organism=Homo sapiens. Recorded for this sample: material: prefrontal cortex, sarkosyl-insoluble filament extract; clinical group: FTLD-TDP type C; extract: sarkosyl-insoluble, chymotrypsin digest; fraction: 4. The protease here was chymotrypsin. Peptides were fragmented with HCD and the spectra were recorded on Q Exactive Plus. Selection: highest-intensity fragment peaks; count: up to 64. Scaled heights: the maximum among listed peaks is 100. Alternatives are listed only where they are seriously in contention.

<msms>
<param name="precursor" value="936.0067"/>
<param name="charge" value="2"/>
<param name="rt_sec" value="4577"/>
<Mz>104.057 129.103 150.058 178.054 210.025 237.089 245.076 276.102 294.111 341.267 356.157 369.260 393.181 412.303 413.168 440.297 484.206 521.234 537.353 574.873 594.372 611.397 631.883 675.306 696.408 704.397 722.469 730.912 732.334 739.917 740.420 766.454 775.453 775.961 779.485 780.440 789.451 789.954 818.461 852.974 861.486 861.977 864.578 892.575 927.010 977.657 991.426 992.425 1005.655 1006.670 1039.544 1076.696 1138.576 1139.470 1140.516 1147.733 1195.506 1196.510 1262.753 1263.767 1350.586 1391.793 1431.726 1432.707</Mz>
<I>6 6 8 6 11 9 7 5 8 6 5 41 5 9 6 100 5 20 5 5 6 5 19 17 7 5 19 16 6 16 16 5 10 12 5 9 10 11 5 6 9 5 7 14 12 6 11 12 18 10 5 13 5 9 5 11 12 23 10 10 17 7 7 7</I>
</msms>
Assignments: 150.058 = y1+ +M, 237.089 = y2+ +S, 294.111 = y3+ +G, 393.181 = y4+ +V, 1431.726 = y15+, 369.260 = b3+ +RIV, 440.297 = b4+ +A, 537.353 = b5+ +P, 594.372 = b6+ +G, 722.469 = b7+ +K, 779.485 = b8+ +G, 892.575 = b9+ +I, 1005.655 = b10+ +L, 1076.696 = b11+ +A, 1147.733 = b12+ +A, 1262.753 = b13+ +D, 631.883 = b13++, 1391.793 = b14+ +E, 696.408 = b14++, 739.917 = b15++ +S, 789.451 = b16++ +V, 861.486 = b18++ +GS, 276.102 = y3-H2O+, 730.912 = b15-H2O++, 780.440 = b16-H2O++, 852.974 = b18-NH3++, 341.267 = a3+, 412.303 = a4+, 864.578 = a9+, 977.657 = a10+, 927.010 = precursor-H2O++, 245.076 = internal DE, 740.420 = b15++ M+1, 789.954 = b16++ M+1, 1263.767 = b13+ M+1
Leading candidate: RIVAPGKGILAADESVGSM
Match confidence: 0.99
Mods: none; Formula: C80H139N23O26S; Calculated monoisotopic mass: 1869.9982 Da; Explained intensity: 65%; Backbone bonds with an ion: 16 of 18; Protein match: Fructose-bisphosphate aldolase C (ALDOC, P09972); Position in protein: 22-40; Order taken from the database: R1-V3